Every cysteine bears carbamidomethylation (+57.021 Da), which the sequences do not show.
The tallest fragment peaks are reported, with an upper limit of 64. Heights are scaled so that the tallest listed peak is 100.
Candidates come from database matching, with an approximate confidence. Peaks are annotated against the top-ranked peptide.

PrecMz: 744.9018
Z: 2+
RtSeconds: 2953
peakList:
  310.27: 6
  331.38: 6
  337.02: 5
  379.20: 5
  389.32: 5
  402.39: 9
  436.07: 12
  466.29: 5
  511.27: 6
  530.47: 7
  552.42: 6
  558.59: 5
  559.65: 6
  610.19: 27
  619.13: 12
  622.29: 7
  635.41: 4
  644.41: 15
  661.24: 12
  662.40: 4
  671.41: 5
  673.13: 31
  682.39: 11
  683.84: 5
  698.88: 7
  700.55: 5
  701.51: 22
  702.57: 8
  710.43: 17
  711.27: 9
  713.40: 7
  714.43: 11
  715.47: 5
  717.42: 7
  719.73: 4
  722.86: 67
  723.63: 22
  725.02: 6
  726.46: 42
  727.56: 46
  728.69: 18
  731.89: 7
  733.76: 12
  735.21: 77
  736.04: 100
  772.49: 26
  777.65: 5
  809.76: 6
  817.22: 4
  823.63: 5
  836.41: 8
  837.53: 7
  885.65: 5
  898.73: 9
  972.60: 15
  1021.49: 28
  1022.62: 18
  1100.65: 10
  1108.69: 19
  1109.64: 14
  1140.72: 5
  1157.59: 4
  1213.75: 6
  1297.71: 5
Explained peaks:
402.39,y3
530.47,y4
644.41,y5
772.49,y6
885.65,y7
972.60,y8
1100.65,y9
1213.75,y10
389.32,b3
717.42,b6
700.55,b6-NH3
1297.71,b11-NH3
736.04,precursor-H2O++
Peptide matches:
1. QFIQSIQNQVQR - 99%
Calculated monoisotopic mass: 1487.7845 Da | Explained intensity: 23% | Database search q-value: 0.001

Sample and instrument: Sample from Saccharomyces cerevisiae. Experimental condition: run type: fraction series; material: daughter cells; time: one synchronized cell cycle from virgin G1 cells; fraction: 20. The digest was prepared with trypsin. Acquisition was done on LTQ Orbitrap. MS2 resolution: low (0.5 m/z tolerance).